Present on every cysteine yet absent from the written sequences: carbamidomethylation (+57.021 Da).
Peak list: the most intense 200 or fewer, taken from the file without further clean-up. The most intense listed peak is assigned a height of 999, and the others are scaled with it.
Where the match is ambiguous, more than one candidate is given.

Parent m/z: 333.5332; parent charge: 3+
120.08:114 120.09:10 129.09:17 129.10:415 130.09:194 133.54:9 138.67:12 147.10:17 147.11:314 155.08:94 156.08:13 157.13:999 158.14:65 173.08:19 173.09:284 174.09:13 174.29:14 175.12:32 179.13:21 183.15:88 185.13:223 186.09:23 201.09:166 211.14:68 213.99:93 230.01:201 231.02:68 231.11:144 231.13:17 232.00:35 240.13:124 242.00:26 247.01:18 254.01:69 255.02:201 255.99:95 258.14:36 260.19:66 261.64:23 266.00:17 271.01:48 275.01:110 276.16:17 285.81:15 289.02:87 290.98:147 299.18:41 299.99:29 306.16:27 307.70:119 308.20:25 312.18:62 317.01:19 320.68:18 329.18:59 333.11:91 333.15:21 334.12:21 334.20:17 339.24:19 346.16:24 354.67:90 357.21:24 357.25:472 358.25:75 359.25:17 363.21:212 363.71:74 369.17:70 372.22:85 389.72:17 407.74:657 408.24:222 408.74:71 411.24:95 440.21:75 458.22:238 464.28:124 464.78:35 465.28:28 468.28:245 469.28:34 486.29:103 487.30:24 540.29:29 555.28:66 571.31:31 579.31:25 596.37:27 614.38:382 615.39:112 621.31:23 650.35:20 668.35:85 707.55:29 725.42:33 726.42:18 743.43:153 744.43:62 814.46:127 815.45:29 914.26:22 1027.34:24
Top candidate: ALAEKEPLK - 99%
Mods: none | Molecular formula: C45H79N11O14 | Precursor mass error: -3.0 ppm | Explained intensity: 71% | Backbone bonds with an ion: 8 of 8 | Species: Homo sapiens | Precursor neutral mass: 997.578 Da
Annotated peaks:
  147.11 y1
  260.19 y2
  357.25 y3
  179.13 y3^2
  486.29 y4
  614.38 y5
  307.70 y5^2
  743.43 y6
  372.22 y6^2
  814.46 y7
  407.74 y7^2
  464.28 y8^2
  185.13 b2
  129.10 y1-H2O
  130.09 y1-NH3
  339.24 y3-H2O
  468.28 y4-H2O
  596.37 y5-H2O
  299.18 y5-NH3^2
  725.42 y6-H2O
  363.21 y6-H2O^2
  157.13 a2
  173.09 AE-CO internal
  183.15 PL-CO internal
  201.09 AE internal
  211.14 PL internal
  240.13 EK-H2O internal
  258.14 EK internal
  329.18 AEK internal
  458.22 AEKE internal
  158.14 a2+i
  174.09 AE-CO internal+i
  308.20 y5^2+i
  358.25 y3+i
  359.25 y3+2i
  363.71 y6-H2O^2+i
  408.24 y7^2+i
  408.74 y7^2+2i
  464.78 y8^2+i
  465.28 y8^2+2i
  469.28 y4-H2O+i
  487.30 y4+i
  615.39 y5+i
  726.42 y6-H2O+i
  744.43 y6+i

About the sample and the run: Species sampled: Homo sapiens. Protease for the digest: trypsin. Fragmentation was done with HCD.